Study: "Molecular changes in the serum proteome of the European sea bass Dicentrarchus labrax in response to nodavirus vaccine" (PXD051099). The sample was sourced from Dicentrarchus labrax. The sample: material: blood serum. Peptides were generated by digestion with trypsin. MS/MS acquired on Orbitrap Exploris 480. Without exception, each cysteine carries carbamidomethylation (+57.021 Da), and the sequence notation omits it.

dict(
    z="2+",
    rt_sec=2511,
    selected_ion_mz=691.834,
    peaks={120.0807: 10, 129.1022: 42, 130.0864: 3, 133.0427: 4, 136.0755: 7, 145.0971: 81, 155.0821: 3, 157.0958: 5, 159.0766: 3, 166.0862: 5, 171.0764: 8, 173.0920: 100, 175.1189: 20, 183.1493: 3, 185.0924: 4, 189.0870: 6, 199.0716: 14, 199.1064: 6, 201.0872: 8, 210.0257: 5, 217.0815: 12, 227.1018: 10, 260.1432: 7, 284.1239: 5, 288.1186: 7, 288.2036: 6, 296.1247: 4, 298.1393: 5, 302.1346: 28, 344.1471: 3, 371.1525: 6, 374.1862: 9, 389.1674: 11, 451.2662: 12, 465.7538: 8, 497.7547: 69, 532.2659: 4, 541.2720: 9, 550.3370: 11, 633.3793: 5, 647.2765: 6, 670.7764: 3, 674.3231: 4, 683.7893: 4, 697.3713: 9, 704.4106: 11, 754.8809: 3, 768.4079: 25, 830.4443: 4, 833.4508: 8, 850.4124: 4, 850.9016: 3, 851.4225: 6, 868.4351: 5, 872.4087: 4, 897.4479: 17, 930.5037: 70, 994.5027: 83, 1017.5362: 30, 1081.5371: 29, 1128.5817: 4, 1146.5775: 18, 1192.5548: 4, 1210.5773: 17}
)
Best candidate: TAESPEAM[+15.9949]VYLR, secure
Share of listed intensity explained: 82%
From protein: Vitellogenin domain-containing protein (apobb.1, A0A8C4GX89)
Residues whose order the peaks leave open: T1-A2
Identified fragments:
y1 175.1189
y2 288.2036
y3 451.2662
y4 550.3370
y5 697.3713
y6 768.4079
y7 897.4479
y8 994.5027
y8++ 497.7547
y9 1081.5371
y9++ 541.2720
y10 1210.5773
b2 173.0920
b3 302.1346
b4 389.1674
y6-CH4SO 704.4106
y7-CH4SO 833.4508
y8-CH4SO 930.5037
y8-CH4SO++ 465.7538
y9-CH4SO 1017.5362
y9-H2O++ 532.2659
y10-CH4SO 1146.5775
b2-H2O 155.0821
b3-H2O 284.1239
b4-H2O 371.1525
a2 145.0971
internal-SP-CO 157.0958
internal-SP 185.0924
internal-ES-CO 189.0870
internal-ES-H2O 199.0716
internal-PE-CO 199.1064
internal-AE 201.0872
internal-ES 217.0815
internal-PE 227.1018
internal-AES 288.1186
internal-PEA 298.1393
imm Y 136.0755